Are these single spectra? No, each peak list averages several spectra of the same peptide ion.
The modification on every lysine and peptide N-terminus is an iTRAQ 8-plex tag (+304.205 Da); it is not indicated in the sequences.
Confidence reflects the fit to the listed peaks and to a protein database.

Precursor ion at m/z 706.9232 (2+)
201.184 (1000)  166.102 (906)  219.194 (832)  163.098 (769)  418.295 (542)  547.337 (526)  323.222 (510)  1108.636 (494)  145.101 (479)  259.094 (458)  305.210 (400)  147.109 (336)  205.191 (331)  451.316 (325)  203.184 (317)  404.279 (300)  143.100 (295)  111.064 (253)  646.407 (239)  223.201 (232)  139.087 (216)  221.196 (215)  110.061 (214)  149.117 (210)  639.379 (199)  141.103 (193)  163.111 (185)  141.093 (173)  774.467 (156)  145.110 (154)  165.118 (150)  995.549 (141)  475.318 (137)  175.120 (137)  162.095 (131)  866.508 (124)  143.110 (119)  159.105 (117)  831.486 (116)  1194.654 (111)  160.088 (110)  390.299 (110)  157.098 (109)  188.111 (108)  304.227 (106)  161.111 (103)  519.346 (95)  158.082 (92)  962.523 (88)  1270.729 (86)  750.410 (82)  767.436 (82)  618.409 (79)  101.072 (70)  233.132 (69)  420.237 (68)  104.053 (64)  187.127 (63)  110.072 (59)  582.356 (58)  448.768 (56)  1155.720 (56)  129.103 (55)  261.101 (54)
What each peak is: {"451.316": "y1 +K", "582.356": "y2 +M", "639.379": "y3 +G", "767.436": "y4 +Q", "866.508": "y5 +V", "995.549": "y6 +E", "418.295": "b1 +L", "547.337": "b2 +E", "646.407": "b3 +V", "774.467": "b4 +Q", "831.486": "b5 +G", "962.523": "b6 +M", "750.410": "y4-NH3", "390.299": "a1", "519.346": "a2", "618.409": "a3", "101.072": "imm. Q", "104.053": "imm. M", "305.210": "whole tag"}
Peptide call: LEVQGMK
Assignment confidence: 99%
PTMs: only the fixed ones; Elemental formula: C48[13C]14H109N15[15N]2O17S; Bond coverage: 6 of 6

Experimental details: The origin of the sample is Escherichia coli. Precursors were fragmented using HCD.